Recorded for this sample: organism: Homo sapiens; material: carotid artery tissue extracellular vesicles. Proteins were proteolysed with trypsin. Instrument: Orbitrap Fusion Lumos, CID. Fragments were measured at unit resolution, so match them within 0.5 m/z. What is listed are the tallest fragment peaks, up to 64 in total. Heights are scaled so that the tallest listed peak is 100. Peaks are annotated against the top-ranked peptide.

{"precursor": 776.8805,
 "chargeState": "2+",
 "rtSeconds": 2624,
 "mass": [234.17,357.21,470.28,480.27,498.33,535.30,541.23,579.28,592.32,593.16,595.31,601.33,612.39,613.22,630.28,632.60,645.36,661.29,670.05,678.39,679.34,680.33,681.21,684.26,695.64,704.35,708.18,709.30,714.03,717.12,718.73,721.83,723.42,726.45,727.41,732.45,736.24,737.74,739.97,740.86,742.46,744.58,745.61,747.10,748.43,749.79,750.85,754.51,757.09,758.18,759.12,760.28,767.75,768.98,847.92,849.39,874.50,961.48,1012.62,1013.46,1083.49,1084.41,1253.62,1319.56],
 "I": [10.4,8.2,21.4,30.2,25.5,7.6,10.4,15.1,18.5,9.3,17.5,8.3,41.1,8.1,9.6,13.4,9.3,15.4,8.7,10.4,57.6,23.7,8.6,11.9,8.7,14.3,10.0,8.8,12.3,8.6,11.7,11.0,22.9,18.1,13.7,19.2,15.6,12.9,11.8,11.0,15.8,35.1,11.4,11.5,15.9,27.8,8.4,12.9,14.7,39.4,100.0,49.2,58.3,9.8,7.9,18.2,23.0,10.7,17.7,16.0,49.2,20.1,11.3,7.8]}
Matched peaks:
y2 234.17
b4 357.21
b5 470.28
y5 535.30
b6 541.23
y6 592.32
y6 13C 593.16
y7-18 661.29
y7 679.34
y7 13C 680.33
b7 704.35
precursor-18^2+ 767.75
y9 849.39
b9 874.50
b10 961.48
y10 1012.62
y11 1083.49
y11 13C 1084.41
y13 1253.62
b14 1319.56
Rank 1: ADIGIAM[+31.9898]GISGSDVSK
Certainty: 90%
Modifications: dioxidation on M7
Chemical formula: C63H109N17O26S
Calculated mass: 1551.7450 Da
Precursor error: +0.9 ppm
Explained intensity: 34%
Cleavages seen: 9 of 15
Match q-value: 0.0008
Precursor neutral mass: 1551.746 Da